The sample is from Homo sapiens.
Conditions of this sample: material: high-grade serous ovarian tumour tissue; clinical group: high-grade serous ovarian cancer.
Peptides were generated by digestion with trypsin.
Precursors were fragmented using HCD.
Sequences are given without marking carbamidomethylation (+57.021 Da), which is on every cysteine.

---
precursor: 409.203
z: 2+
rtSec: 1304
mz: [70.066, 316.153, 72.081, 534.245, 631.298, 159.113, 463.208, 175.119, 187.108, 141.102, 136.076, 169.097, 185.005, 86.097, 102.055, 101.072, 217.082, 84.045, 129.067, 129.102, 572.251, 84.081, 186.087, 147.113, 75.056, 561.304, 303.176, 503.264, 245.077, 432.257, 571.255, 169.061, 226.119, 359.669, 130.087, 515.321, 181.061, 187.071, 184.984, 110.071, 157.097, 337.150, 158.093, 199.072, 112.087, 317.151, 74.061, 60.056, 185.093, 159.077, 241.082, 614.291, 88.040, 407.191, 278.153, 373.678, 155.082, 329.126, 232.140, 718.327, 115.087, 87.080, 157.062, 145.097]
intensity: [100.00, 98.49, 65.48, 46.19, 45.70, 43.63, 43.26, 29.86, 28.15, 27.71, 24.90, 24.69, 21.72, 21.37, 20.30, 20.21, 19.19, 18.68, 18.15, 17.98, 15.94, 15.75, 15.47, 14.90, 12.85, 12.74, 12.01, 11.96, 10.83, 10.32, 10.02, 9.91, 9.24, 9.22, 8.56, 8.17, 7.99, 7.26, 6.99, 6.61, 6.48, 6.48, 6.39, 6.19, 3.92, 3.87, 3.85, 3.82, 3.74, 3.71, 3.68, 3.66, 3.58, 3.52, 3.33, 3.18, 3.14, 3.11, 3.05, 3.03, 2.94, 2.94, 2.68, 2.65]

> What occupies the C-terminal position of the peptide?
Residue: arginine (R).

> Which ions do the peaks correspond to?
175.119 = y(1) | 232.140 = y(2) | 303.176 = y(3) | 463.208 = y(4) | 534.245 = y(5) | 631.298 = y(6) | 316.153 = y(6)^2+ | 718.327 = y(7) | 359.669 = y(7)^2+ | 187.108 = b(2) | 158.093 = y(1)-NH3 | 169.097 = b(2)-H2O | 159.113 = a(2) | 101.072 = int AG-CO | 129.067 = int AG | 157.097 = int SP-CO | 185.093 = int SP | 329.126 = int PAC | 70.066 = imm P | 72.081 = imm V | 112.087 = imm R-NH3

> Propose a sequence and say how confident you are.
- VSPACAGR (confidence 0.99)

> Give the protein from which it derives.
Carbonic anhydrase 9 (CA9, Q16790), residues 152 to 159.